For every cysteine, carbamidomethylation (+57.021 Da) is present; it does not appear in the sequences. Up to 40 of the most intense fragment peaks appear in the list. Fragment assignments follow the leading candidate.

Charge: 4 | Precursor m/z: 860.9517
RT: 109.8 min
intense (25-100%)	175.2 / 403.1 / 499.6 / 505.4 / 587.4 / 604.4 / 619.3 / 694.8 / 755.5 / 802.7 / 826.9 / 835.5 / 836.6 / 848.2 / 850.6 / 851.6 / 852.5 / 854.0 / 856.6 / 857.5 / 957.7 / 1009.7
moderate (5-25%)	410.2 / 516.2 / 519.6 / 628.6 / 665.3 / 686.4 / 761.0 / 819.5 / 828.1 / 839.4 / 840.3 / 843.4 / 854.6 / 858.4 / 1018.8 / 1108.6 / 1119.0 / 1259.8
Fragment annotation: prec-H2O++++ (856.6), y5 (587.4), y9 (957.7), b11++ (505.4), b13++ (604.4), y3 (403.1), b11 (1009.7), y1 (175.2), y4 (516.2), y6 (686.4), b17++ (819.5), b12 (1108.6)
Best hit: AAAPLKAAEDAVVLDTTELDAEAAFAEAVAIVER [90%]
Modifications: none
Formula: C151H246N38O53
Theoretical neutral mass: 3439.7722 Da
Mass error: +1.6 ppm
Explained intensity: 34%
Backbone bonds with an ion: 10 of 33
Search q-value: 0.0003
Protein match: Cytidylate kinase (cmk, A0AAX3WPA6)
Location: 185-218
Species: Methylorubrum extorquens

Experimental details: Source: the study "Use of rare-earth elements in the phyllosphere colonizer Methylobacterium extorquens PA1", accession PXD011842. This sample is of Methylorubrum extorquens PA1 origin. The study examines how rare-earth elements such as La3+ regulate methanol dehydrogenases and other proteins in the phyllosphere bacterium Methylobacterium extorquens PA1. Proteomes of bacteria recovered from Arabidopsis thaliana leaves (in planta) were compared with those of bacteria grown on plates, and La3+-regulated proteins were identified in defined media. Conditions of this sample: strain: PA1; material: bacterial cells. The enzyme used for digestion was trypsin. Instrument: Orbitrap Fusion, HCD. Expect fragment mass errors of up to 0.5 m/z.